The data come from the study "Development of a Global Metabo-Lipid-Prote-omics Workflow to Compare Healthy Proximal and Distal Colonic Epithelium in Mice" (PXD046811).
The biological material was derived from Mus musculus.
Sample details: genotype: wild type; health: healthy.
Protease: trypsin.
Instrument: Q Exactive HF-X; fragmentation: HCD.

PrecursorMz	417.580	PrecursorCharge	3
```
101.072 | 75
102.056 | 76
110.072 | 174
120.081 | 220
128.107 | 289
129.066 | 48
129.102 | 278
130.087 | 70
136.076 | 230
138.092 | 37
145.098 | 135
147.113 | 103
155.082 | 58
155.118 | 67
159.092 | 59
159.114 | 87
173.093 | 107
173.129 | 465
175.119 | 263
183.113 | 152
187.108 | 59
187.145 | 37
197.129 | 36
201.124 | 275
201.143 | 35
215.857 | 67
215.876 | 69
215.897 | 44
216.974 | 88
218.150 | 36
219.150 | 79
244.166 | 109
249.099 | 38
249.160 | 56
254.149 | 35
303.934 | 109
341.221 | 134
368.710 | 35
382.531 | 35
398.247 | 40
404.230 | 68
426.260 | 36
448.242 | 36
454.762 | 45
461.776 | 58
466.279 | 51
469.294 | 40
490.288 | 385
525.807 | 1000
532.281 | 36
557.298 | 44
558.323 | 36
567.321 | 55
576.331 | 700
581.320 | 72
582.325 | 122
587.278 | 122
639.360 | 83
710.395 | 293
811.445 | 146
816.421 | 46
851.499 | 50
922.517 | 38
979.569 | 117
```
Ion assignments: 147.113 [y1 +K], 244.166 [y2 +P], 341.221 [y3 +P], 582.325 [y6 +PSG], 426.260 [y8(2+) +LR], 461.776 [y9(2+) +A], 979.569 [y10 +G], 490.288 [y10(2+)], 525.807 [y11(2+) +A], 576.331 [y12(2+) +T], 201.124 [b2 +VT], 129.102 [y1-H2O], 130.087 [y1-NH3], 567.321 [y12-H2O(2+)], 183.113 [b2-H2O], 254.149 [b3-H2O], 173.129 [a2], 101.072 [AG-CO internal], 129.066 [AG internal], 145.098 [TA-CO internal], 155.082 [GP internal], 173.093 [TA internal]
What it could be:
- VTAGALRPSGPPK - 99%
Molecular formula: C55H95N17O16
Intensity explained: 56%
Observed mass: 1249.718 Da
Order not fixed by the main ion series: L6-R7, P8-G10